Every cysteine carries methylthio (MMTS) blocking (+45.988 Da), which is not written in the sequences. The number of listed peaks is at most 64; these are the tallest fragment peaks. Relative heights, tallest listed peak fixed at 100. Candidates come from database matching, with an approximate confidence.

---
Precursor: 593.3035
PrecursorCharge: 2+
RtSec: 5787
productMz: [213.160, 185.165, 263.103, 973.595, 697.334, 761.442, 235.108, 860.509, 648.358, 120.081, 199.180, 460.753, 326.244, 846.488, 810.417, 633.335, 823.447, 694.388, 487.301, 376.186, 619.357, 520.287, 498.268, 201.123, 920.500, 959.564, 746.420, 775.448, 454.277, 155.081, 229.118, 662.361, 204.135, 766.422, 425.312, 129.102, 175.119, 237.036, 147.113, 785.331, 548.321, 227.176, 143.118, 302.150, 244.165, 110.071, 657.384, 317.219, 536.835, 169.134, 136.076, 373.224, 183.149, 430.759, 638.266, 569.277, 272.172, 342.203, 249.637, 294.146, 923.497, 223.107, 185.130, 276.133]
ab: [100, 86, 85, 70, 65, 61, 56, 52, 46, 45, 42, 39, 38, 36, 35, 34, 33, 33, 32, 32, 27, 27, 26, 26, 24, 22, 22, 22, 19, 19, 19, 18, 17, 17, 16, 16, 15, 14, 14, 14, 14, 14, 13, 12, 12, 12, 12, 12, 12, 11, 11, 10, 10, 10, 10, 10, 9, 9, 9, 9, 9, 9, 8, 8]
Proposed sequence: DFLLGAFQM[+15.9949]K - 0.99
Chemical formula: C55H84N12O15S; Theoretical neutral mass: 1184.5900 Da; Intensity explained: 26%; Bonds covered: 6 of 9; From protein: Bifunctional epoxide hydrolase 2 (Ephx2, P80299); Residues: 35-44; Species: Rattus norvegicus; Measured neutral mass: 1184.592 Da; Residues whose order the peaks leave open: D1-F2, G5-A6, F7-Q8
Peak identities:
120.081: F immonium
129.102: y1-H2O
147.113: y1
235.108: a2
263.103: b2
276.133: int. GAF
294.146: y2
376.186: b3
569.277: y4
633.335: y6-CH4SO
697.334: y6
746.420: y7-CH4SO
810.417: y7
923.497: y8

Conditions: The biological material was derived from Rattus norvegicus. Sample details: strain: BXH6 recombinant inbred; material: liver; genotype: Tuft1 nonsense mutant. enzyme=trypsin. The mass spectrometer used was Orbitrap Exploris 480, with HCD as the fragmentation method.